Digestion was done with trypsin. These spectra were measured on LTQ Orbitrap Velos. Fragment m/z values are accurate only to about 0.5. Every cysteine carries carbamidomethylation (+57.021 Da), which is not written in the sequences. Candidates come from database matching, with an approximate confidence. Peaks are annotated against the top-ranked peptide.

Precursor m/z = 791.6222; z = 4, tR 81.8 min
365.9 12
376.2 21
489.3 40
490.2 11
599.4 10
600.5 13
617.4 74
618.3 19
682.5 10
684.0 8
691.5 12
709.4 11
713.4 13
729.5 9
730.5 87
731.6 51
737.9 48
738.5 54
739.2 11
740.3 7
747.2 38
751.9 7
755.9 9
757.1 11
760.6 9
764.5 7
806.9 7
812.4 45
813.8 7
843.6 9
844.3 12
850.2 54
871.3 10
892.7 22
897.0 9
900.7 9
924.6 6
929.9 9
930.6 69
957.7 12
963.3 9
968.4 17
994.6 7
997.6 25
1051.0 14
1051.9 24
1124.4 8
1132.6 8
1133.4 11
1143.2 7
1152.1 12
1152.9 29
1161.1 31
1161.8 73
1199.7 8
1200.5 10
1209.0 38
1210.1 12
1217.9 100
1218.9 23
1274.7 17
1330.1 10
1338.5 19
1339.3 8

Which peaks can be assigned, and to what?
mz,ion
1217.9,b22++
730.5,y6+
617.4,y5+
731.6,y6+ M+1
489.3,y4+
1161.1,b21++
376.2,y3+
1338.5,b24++
618.3,y5+ M+1
968.4,b8+
1051.0,b19++
713.4,y6-NH3+
365.9,y6++
1152.1,b21-H2O++
739.2,b6+
490.2,y4+ M+1
599.4,y5-H2O+
900.7,y8+
843.6,y7+
963.3,y26+++
1132.6,b20++
684.0,y12++
740.3,b6+ M+1
813.8,b14++

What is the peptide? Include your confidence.
FESNFNTQATNRNTDGSTDYGILQINSR (0.99)

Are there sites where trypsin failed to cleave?
Number missed: 1, directly after R12.

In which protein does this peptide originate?
Lysozyme C (LYZ, P00698), residues 52 to 79.

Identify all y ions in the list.
y3, y4, y5, y6, y7, y8, y12 and y26.

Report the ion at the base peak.
m/z 1217.9 = b22++; the first 22 residues (FESNFNTQATNRNTDGSTDYGI), charge 2+.